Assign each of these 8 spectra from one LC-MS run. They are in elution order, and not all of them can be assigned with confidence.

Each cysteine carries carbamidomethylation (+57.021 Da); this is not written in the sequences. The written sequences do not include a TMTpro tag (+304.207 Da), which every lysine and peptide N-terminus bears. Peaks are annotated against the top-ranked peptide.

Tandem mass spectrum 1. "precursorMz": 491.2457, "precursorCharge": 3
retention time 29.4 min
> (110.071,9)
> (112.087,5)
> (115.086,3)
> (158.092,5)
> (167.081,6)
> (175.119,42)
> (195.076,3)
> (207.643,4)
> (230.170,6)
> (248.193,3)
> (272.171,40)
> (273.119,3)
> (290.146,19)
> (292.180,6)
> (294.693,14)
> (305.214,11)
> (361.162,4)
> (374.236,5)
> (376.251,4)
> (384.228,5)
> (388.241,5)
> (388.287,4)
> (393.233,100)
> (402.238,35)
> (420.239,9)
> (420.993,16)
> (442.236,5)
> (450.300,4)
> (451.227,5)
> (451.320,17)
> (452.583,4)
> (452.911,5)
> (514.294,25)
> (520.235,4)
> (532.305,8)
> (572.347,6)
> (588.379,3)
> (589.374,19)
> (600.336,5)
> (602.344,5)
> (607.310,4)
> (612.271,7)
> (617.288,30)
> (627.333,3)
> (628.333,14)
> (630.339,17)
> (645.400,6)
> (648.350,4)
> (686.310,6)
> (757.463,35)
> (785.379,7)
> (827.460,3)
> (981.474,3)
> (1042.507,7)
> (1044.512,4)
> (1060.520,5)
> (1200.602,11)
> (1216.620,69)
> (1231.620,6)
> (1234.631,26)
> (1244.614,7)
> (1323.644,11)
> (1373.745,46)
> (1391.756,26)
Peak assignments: 112.087 immonium R-NH3; 158.092 y_1-NH3; 175.119 y_1; 273.119 y_2-NH3; 290.146 y_2; 305.214 intact tag; 376.251 b_1; 520.235 y_4; 572.347 b_3-NH3; 589.374 b_3; 617.288 y_5; 686.310 y_6-H3PO4; 757.463 b_5-H3PO4; 785.379 y_7-H3PO4
Putative peptide: AGRVS(ph)PTEDR 0.99
Mods: phosphorylation on S5; Theoretical neutral mass: 1470.7153 Da; Protein's organism: Mus musculus; Order not shown by the fragments: G2-R3, V4-S5, T7-E8

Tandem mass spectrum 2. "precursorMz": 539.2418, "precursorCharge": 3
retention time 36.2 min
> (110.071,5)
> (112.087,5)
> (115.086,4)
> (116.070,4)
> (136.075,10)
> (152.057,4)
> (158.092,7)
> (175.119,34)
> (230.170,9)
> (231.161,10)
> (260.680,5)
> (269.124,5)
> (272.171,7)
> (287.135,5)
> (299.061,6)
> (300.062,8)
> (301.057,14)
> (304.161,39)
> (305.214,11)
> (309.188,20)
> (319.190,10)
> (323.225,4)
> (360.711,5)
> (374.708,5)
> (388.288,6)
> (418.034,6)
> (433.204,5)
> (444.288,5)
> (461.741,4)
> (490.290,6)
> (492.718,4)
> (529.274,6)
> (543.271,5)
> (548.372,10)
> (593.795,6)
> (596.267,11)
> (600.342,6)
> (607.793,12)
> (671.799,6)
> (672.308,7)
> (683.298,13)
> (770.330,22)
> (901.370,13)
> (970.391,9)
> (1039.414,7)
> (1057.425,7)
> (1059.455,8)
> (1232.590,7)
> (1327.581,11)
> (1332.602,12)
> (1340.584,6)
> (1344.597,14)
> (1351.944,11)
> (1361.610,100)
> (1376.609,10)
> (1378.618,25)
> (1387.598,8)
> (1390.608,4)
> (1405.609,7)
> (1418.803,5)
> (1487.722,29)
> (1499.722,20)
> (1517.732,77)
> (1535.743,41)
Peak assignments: 112.087 immonium R-NH3; 136.075 immonium Y; 158.092 y_1-NH3; 175.119 y_1; 231.161 b_1 2+; 287.135 y_2-NH3; 304.161 y_2; 305.214 intact tag; 309.188 b_3-H3PO4 2+; 374.708 b_4-H3PO4 2+; 433.204 y_3; 461.741 b_6-H3PO4 2+; 543.271 b_7-H3PO4 2+; 596.267 y_4; 607.793 b_8-H3PO4 2+; 672.308 b_9-H3PO4 2+; 683.298 y_5; 770.330 y_6; 901.370 y_7; 970.391 y_8-H3PO4; 1057.425 y_9-H3PO4
Putative peptide: RSS(ph)MSSYEER 0.90 or RS(ph)SMSSYEER 0.10
These differ only in where the modification sits.
Mods: phosphorylation on S3; Theoretical neutral mass: 1614.7034 Da; Protein's organism: Mus musculus; Order not shown by the fragments: S2-S3

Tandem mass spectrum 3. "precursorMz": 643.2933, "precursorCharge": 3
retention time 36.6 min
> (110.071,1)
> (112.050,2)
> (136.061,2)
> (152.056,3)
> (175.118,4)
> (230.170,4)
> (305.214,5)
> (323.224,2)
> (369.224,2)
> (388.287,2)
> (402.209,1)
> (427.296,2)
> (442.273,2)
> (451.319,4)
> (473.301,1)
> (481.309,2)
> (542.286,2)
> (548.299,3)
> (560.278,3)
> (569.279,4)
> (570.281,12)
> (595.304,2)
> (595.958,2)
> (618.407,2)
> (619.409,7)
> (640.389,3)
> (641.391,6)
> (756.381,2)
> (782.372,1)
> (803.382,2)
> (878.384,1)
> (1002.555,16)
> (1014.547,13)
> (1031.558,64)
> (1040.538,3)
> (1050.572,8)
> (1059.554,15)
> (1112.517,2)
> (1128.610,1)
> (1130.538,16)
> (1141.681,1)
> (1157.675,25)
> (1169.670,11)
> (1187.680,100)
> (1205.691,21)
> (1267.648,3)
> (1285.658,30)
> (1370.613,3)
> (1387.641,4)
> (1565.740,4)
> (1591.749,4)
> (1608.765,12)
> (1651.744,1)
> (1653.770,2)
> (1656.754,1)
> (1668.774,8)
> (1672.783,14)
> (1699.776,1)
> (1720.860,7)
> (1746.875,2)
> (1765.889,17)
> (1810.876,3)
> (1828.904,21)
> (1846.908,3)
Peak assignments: 175.118 y_1; 305.214 intact tag; 402.209 y_7 2+; 560.278 y_5; 782.372 b_5-H3PO4
Putative peptide: M(ox)FGGS(ph)GTSSRPSSNR 0.40 or M(ox)FGGSGTS(ph)SRPSSNR 0.30 or M(ox)FGGSGT(ph)SSRPSSNR 0.10 or M(ox)FGGSGTSS(ph)RPSSNR 0.05
These differ only in where the modification sits.
Protein's organism: Mus musculus

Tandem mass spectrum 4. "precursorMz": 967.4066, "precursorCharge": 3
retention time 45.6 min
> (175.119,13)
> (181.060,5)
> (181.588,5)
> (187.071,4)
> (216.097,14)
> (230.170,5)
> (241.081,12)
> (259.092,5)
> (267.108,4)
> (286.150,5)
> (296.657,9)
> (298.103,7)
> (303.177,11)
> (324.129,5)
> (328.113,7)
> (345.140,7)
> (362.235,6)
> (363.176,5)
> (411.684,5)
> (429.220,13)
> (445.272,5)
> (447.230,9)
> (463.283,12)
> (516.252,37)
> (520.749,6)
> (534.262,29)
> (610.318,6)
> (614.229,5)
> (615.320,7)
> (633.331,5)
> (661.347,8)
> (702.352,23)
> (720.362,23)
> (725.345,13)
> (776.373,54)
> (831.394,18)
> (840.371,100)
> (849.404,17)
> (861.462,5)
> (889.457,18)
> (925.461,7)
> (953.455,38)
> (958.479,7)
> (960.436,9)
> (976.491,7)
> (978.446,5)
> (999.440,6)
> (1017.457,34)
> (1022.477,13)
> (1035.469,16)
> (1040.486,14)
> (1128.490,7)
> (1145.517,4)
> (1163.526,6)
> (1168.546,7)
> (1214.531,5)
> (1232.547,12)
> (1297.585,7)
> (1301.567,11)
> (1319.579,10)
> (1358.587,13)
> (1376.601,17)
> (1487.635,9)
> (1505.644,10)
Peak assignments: 175.119 y_1; 187.071 EG internal; 216.097 SQ internal; 241.081 EE-H2O internal; 259.092 EE internal; 286.150 y_2-NH3; 303.177 y_2; 345.140 SQE internal; 362.235 b_1; 429.220 y_4-H2O; 445.272 b_2-H2O; 447.230 y_4; 463.283 b_2; 516.252 y_5-H2O; 534.262 y_5; 610.318 b_3; 615.320 y_6-H2O; 633.331 y_6; 661.347 b_4-CH4SO; 702.352 y_7-H2O; 720.362 y_7; 725.345 b_4; 776.373 b_5-CH4SO; 831.394 y_8-H2O; 840.371 b_5; 849.404 y_8; 889.457 b_6-CH4SO; 925.461 a_6; 953.455 b_6; 960.436 y_9-H2O; 976.491 b_7-CH4SO; 978.446 y_9; 1017.457 y_10-H2O; 1022.477 b_7-H2O; 1035.469 y_10; 1040.486 b_7; 1145.517 y_11-H2O; 1163.526 y_11; 1168.546 b_8; 1232.547 y_12-H3PO4; 1297.585 b_9; 1319.579 y_13-H3PO4; 1376.601 y_14-H3PO4; 1505.644 y_15-H3PO4
Putative peptide: GTM(ox)DDISQEEGSS(ph)QGEESVSGSQR 0.90 or GTM(ox)DDISQEEGS(ph)SQGEESVSGSQR 0.10
These differ only in where the modification sits.
Mods: oxidation on M3 and phosphorylation on S13; Theoretical neutral mass: 2899.1987 Da; Protein's organism: Mus musculus; Order not shown by the fragments: E10-S13, G21-S22

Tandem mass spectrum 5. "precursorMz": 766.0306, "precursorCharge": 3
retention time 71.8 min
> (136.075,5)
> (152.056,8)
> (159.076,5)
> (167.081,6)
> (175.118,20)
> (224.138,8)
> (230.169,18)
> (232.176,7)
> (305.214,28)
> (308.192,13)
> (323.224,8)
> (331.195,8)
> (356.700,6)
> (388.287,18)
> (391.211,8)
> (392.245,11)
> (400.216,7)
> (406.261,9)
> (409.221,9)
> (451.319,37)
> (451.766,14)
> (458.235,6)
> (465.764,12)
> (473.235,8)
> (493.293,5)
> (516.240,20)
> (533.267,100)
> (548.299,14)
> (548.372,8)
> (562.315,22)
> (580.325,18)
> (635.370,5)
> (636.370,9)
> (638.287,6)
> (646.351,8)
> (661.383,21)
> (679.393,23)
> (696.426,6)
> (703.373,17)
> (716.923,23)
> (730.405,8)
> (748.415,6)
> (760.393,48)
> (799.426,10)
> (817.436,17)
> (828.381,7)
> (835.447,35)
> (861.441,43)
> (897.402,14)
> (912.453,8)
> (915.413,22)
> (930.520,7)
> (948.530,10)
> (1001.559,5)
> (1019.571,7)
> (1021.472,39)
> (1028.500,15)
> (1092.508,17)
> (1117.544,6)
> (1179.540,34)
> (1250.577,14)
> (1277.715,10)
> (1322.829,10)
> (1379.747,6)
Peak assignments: 159.076 AS internal; 175.118 y_1; 305.214 intact tag; 406.261 b_1; 493.293 b_2; 516.240 y_5-NH3; 533.267 y_5; 562.315 b_3-H2O; 580.325 b_3; 646.351 y_6; 661.383 b_4-H2O; 679.393 b_4; 703.373 y_7; 748.415 b_5-H3PO4; 760.393 y_8; 828.381 b_5-H2O; 835.447 b_6-H3PO4; 861.441 y_9; 915.413 b_6-H2O; 948.530 b_7-H3PO4; 1019.571 b_8-H3PO4; 1021.472 y_10; 1028.500 b_7-H2O; 1092.508 y_11; 1117.544 b_8; 1179.540 y_12; 1250.577 y_13
Putative peptide: TSSVS(ph)SLASACTGGIPSSSR 0.85 or TSS(ph)VSSLASACTGGIPSSSR 0.10
These differ only in where the modification sits.
Mods: phosphorylation on S5; Theoretical neutral mass: 2295.0738 Da; Order not shown by the fragments: S5-L7, P16-S19

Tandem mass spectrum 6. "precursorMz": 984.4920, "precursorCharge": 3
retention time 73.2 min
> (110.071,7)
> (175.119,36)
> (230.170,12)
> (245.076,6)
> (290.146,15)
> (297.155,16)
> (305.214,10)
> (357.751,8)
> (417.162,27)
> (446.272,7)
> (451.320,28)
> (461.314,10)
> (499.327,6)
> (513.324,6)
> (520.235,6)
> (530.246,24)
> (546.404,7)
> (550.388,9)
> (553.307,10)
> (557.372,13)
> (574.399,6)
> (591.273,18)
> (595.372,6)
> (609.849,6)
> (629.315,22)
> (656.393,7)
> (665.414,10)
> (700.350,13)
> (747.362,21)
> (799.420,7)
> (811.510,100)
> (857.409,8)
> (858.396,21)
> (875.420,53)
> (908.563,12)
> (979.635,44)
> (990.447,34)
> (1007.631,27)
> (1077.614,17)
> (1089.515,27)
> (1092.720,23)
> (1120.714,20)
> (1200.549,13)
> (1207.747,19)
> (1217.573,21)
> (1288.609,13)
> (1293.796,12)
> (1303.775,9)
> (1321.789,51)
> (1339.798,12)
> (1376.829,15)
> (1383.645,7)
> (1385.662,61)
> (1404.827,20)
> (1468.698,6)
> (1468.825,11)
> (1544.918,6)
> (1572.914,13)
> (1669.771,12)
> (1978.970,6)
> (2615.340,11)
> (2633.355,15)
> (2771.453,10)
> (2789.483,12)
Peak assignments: 175.119 y_1; 245.076 ED internal; 290.146 y_2; 297.155 PAQ internal; 305.214 intact tag; 417.162 ATED internal; 461.314 b_1; 520.235 y_4; 546.404 a_2; 553.307 b_7 2+; 557.372 b_2-NH3; 574.399 b_2; 591.273 y_5; 609.849 b_8 2+; 747.362 y_7; 811.510 b_5-H3PO4; 857.409 y_8-H2O; 858.396 y_8-NH3; 875.420 y_8; 908.563 b_6-H3PO4; 990.447 y_9; 1007.631 b_7-H3PO4; 1089.515 y_10; 1120.714 b_8-H3PO4; 1200.549 y_11-NH3; 1207.747 b_9-H3PO4; 1217.573 y_11; 1288.609 y_12; 1321.789 b_10-H3PO4; 1385.662 y_13; 1468.698 y_14-CH4SO; 1468.825 b_11-H3PO4; 1669.771 y_16-CH4SO; 1978.970 y_19-CH4SO
Putative peptide: RLPAS(ph)PVISNM(ox)PAQVDQGVATEDR 0.99
Mods: phosphorylation on S5 and oxidation on M11; Theoretical neutral mass: 2950.4544 Da; Protein's organism: Mus musculus; Order not shown by the fragments: P3-V7, S9-M11, G18-V19, T21-E22

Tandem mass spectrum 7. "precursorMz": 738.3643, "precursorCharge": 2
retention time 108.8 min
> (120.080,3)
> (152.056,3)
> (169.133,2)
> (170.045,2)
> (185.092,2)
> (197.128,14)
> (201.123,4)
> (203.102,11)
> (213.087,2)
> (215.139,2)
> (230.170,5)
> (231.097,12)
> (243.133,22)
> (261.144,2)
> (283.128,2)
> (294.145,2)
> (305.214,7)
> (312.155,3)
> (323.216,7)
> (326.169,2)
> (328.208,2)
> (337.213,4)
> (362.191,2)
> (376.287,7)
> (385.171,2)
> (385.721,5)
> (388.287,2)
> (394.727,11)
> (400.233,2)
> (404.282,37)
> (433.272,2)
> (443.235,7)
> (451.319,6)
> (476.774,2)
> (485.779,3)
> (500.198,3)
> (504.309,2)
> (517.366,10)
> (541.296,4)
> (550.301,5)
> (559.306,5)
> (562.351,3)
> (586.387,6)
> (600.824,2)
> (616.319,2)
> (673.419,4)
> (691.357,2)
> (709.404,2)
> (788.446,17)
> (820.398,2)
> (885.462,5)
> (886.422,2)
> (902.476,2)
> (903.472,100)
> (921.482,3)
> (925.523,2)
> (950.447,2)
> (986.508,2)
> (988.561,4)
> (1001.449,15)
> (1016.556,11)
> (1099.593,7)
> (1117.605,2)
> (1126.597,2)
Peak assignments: 197.128 LT-H2O internal; 203.102 TE-CO internal; 213.087 TE-H2O internal; 215.139 LT internal; 231.097 TE internal; 243.133 y_2-H2O; 261.144 y_2; 305.214 intact tag; 362.191 y_3; 376.287 a_1; 404.282 b_1; 517.366 b_2; 586.387 b_3-H3PO4; 673.419 b_4-H3PO4; 788.446 b_5-H3PO4; 886.422 b_5; 903.472 b_6-H3PO4; 1001.449 b_6; 1016.556 b_7-H3PO4; 1117.605 b_8-H3PO4
Putative peptide: VIS(ph)SDDLTEL 0.90 or VISS(ph)DDLTEL 0.10
These differ only in where the modification sits.
Mods: phosphorylation on S3; Theoretical neutral mass: 1474.7129 Da; Protein's organism: Mus musculus; Order not shown by the fragments: S3-D5, E9-L10

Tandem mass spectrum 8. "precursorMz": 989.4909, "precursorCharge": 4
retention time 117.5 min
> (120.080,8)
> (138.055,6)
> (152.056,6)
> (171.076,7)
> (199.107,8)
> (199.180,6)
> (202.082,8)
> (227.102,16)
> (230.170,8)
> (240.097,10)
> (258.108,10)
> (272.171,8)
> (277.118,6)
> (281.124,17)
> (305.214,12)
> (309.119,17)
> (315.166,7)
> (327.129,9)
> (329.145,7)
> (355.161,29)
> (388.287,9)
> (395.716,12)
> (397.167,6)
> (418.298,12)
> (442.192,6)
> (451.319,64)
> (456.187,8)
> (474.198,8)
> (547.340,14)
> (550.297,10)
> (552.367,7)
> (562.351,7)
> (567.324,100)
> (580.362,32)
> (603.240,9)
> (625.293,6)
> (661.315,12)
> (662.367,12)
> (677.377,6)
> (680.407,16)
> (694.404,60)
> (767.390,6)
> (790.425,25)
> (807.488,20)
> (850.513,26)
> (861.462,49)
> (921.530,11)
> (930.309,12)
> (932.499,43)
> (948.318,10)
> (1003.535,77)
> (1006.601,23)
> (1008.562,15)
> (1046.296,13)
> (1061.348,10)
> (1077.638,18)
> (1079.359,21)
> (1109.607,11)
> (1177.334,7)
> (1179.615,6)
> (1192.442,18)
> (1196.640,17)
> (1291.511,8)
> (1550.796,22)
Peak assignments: -
Putative peptide: unknown

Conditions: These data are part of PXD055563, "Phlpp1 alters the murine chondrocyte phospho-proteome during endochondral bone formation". The sample analysed here came from Mus musculus. Sample details: material: chondrocytes; extract: phosphopeptide enriched (Fe-NTA); fraction: 08. The proteins were cleaved with trypsin. MS instrument: Orbitrap Fusion Lumos.